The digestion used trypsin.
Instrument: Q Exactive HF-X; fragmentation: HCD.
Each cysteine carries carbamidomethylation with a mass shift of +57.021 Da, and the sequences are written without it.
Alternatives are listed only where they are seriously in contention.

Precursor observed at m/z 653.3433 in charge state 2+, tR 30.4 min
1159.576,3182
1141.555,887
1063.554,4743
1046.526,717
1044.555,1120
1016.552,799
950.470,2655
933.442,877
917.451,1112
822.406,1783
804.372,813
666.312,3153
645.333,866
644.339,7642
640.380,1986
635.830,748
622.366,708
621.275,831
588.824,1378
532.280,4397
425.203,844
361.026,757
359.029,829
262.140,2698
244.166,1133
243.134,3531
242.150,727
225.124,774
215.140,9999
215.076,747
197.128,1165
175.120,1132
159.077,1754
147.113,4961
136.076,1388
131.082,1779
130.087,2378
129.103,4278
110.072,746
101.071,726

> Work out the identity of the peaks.
147.113 (y1 +K), 262.140 (y2 +D), 425.203 (y3 +Y), 666.312 (y6 +PGS), 822.406 (y7 +R), 950.470 (y8 +Q), 1063.554 (y9 +L), 532.280 (y9^2+), 588.824 (y10^2+ +I), 243.134 (b2 +EI), 640.380 (b5 +LQR), 1044.555 (b9), 1159.576 (b10 +D), 129.103 (y1-H2O), 130.087 (y1-NH3), 933.442 (y8-NH3), 1046.526 (y9-NH3), 225.124 (b2-H2O), 622.366 (b5-H2O), 1141.555 (b10-H2O), 215.140 (a2), 1016.552 (a9), 644.339 (prec-H2O^2+), 242.150 (int. LQ), 101.071 (Imm-Q), 136.076 (Imm-Y)

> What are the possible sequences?
* EILQRPGSYDK (0.99)

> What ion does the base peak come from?
m/z 215.140 = a2; the first 2 residues (EI), charge 1+, minus CO.